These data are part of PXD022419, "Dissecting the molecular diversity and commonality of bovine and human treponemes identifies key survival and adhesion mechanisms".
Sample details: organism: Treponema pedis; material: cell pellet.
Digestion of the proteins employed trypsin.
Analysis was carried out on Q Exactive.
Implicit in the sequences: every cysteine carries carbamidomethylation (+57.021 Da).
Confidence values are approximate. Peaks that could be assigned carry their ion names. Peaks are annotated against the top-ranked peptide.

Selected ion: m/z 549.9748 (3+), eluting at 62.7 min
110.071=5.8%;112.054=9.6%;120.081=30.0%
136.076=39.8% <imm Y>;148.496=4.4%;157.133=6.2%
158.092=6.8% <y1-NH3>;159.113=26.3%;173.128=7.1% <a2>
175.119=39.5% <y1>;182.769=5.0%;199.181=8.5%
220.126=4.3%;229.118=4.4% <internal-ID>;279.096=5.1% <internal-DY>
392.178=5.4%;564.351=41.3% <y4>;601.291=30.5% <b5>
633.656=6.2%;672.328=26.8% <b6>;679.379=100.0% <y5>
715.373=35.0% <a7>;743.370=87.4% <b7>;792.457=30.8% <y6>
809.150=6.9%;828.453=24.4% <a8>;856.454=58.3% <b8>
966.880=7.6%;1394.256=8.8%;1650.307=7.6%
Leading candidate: TVREDAALIDYLLR
Conf.: 0.99
Formula: C73H122N20O23; Mass error: +2.1 ppm; Share of listed intensity explained: 79%; Bond coverage: 7 of 13; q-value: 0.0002; Precursor neutral mass: 1646.903 Da